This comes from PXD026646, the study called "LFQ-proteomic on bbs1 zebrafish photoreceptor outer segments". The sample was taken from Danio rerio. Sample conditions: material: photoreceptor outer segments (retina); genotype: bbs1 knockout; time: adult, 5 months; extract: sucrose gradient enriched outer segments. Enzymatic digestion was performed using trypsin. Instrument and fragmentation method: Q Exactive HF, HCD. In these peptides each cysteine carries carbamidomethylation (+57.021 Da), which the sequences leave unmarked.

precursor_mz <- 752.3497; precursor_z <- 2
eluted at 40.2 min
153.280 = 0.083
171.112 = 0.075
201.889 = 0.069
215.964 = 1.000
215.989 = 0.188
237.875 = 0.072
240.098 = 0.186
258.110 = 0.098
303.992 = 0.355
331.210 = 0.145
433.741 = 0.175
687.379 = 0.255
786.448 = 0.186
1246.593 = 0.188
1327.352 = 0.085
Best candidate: EQSDEEVLQDGVR (90%)
Modified residues: none; Molecular formula: C60H98N18O27; Theoretical neutral mass: 1502.6849 Da; Precursor error: -0.0 ppm; Intensity explained: 33%; Taxon: Danio rerio; Observed mass: 1502.685 Da; Residues the ladder does not order: E1-Q2, S3-E6, L8-D10, G11-R13
Peak labels:
153.280 = 0.083 unknown
171.112 = 0.075 unknown
201.889 = 0.069 unknown
215.964 = 1.000 unknown
215.989 = 0.188 unknown
237.875 = 0.072 unknown
240.098 = 0.186 b2-H2O
258.110 = 0.098 b2
303.992 = 0.355 unknown
331.210 = 0.145 y3
433.741 = 0.175 unknown
687.379 = 0.255 y6
786.448 = 0.186 y7
1246.593 = 0.188 y11
1327.352 = 0.085 unknown